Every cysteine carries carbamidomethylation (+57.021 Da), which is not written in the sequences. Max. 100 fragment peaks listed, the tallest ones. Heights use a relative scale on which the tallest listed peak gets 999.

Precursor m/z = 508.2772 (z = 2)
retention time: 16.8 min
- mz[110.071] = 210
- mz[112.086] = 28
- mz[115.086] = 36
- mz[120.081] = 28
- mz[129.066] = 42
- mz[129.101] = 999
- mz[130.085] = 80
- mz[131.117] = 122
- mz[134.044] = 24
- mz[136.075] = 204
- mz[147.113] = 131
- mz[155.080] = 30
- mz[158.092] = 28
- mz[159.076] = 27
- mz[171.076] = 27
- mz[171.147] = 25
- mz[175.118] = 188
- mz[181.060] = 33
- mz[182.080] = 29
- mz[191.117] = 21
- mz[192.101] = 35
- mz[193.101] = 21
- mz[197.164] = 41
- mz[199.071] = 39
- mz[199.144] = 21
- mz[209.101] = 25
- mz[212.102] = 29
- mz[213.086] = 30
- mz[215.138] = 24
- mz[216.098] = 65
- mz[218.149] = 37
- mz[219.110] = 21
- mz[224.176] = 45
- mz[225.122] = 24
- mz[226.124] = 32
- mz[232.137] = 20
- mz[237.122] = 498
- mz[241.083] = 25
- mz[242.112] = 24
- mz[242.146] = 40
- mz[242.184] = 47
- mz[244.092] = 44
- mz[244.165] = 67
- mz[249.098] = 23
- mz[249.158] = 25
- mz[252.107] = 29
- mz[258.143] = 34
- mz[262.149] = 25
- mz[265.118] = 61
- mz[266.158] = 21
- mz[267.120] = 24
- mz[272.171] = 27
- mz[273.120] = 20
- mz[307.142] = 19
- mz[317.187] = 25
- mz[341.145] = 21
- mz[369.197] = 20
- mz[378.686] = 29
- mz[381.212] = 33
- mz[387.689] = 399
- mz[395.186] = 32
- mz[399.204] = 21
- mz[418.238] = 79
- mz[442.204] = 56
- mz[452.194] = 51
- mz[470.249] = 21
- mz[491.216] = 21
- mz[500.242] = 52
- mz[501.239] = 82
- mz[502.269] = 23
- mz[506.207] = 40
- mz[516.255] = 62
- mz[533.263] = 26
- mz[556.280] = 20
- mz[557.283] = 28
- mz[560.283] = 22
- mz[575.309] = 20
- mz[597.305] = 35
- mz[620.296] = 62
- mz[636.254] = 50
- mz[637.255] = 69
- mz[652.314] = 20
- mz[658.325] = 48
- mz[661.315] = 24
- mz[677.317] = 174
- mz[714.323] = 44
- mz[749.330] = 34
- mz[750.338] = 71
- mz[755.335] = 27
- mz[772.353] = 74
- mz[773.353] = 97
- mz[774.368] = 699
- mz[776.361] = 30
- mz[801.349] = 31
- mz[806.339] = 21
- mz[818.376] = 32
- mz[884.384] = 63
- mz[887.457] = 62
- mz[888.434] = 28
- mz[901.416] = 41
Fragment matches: 175.118 = y1 +R; 232.137 = y2 +G; 418.238 = y4 +VS; 533.263 = y5 +D; 620.296 = y6 +S; 677.317 = y7 +G; 774.368 = y8 +P; 387.689 = y8^2; 887.457 = y9 +L; 242.184 = b2 +KL; 242.146 = b5^2 +PGS; 158.092 = y1-NH3; 378.686 = y8-H2O^2; 224.176 = b2-H2O; 242.112 = internal PGS; 112.086 = immonium R-NH3
Peptide call: KLPGSDVSGR (99%)
Modifications: none
Molecular formula: C42H74N14O15
Theoretical neutral mass: 1014.5458 Da
Mass error: -5.9 ppm
Bond coverage: 8 of 9
Source protein: F-box only protein 28 (FBXO28, Q9NVF7)
Protein positions: 222-231
Protein's organism: Homo sapiens
Observed mass: 1014.540 Da

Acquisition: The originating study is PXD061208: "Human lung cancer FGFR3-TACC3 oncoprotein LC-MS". The biological material was derived from Homo sapiens. Sample details: strain: A549; material: cell lysate immunoprecipitate; extract: anti-FLAG immunoprecipitation. Cleaved with trypsin. Spectra were recorded on Orbitrap Exploris 480 using HCD fragmentation.